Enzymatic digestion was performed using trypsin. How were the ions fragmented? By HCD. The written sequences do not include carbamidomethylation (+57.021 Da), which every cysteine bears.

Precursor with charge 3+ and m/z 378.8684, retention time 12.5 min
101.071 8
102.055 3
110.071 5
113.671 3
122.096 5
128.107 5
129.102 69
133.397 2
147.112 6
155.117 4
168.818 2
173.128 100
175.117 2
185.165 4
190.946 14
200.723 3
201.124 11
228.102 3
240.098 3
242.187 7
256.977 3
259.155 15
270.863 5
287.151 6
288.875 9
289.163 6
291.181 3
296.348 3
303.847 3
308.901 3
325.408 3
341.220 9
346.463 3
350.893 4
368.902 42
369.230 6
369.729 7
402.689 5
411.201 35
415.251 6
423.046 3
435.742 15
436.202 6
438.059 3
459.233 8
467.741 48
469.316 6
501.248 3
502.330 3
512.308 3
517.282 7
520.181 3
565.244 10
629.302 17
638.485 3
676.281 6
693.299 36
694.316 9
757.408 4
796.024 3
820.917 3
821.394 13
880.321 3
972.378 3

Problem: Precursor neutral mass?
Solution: The calculation (m/z − 1.00728) × 3 returns 1133.583 Da.

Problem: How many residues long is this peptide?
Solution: Residue count: 9.

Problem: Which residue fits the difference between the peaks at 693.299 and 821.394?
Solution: The interval measures 128.095 and matches lysine (K), residue mass 128.095.

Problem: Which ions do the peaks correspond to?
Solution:
- Imm-Q, 101.07
- Imm-E, 102.06
- a2+, 173.13
- y1+, 175.12
- b2+, 201.12
- internal LK, 242.19
- y2+, 289.16
- y6-NH3++, 402.69
- y6++, 411.20
- y7-CH4SO++, 435.74
- y3+, 436.20
- y7-NH3++, 459.23
- y7++, 467.74
- internal VLKQ, 469.32
- y8++, 517.28
- y4+, 565.24
- y5-CH4SO+, 629.30
- y5-NH3+, 676.28
- y5+, 693.30
- y6+, 821.39

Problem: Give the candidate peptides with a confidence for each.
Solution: TVLKQEM[+15.9949]NR [99%]

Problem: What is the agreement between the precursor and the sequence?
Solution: Theory gives m/z 378.8694; the error is then -2.6 ppm.

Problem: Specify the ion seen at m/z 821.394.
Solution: The peak at m/z 821.394 comes from y6+, that is, the last 6 residues (KQEMNR), charge 1+.